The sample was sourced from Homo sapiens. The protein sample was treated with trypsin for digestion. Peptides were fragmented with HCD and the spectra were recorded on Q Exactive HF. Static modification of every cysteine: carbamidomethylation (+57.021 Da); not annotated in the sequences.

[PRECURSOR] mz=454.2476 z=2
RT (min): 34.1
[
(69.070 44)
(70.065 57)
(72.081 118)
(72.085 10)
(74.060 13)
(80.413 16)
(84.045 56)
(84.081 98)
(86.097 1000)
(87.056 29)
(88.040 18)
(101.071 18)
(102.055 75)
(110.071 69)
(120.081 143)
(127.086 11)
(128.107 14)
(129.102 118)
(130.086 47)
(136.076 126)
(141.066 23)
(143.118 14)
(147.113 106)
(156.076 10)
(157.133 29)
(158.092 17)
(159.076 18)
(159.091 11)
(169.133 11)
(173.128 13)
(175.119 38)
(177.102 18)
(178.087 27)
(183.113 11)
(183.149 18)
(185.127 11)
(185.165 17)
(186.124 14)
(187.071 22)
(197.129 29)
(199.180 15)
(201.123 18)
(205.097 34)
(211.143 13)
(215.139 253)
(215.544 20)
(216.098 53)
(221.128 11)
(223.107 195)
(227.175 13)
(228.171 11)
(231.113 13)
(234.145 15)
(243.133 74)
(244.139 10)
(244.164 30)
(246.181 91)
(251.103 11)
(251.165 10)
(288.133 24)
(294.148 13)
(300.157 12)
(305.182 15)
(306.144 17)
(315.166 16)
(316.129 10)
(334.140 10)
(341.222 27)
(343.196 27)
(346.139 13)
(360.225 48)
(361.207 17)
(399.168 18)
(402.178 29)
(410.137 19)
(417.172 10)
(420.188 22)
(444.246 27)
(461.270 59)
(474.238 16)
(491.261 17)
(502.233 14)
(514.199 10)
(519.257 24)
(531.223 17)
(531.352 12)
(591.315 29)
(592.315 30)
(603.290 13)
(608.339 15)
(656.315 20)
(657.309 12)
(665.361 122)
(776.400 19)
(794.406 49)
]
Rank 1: IEGFTNVK
Conf.: 99%
PTMs: none
Calculated mass: 906.4811 Da
Precursor error: -0.5 ppm
Share of listed intensity explained: 67%
Backbone bonds with an ion: 7 of 7
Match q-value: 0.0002
Labelled peaks: 147.113: y1, 246.181: y2, 360.225: y3, 461.270: y4, 608.339: y5, 665.361: y6, 794.406: y7, 243.133: b2, 300.157: b3, 129.102: y1-H2O, 130.086: y1-NH3, 228.171: y2-H2O, 343.196: y3-NH3, 444.246: y4-NH3, 591.315: y5-NH3, 776.400: y7-H2O, 215.139: a2, 159.076: internal-EG-CO, 177.102: internal-GF-CO, 187.071: internal-EG, 205.097: internal-GF, 216.098: internal-TN, 288.133: internal-GFT-H2O, 306.144: internal-GFT, 315.166: internal-TNV, 316.129: internal-EGF-H2O, 334.140: internal-EGF, 420.188: internal-GFTN, 72.081: V immonium, 74.060: T immonium, 84.045: E-H2O immonium, 84.081: K-NH3 immonium, 86.097: L/I immonium, 87.056: N immonium, 102.055: E immonium, 120.081: F immonium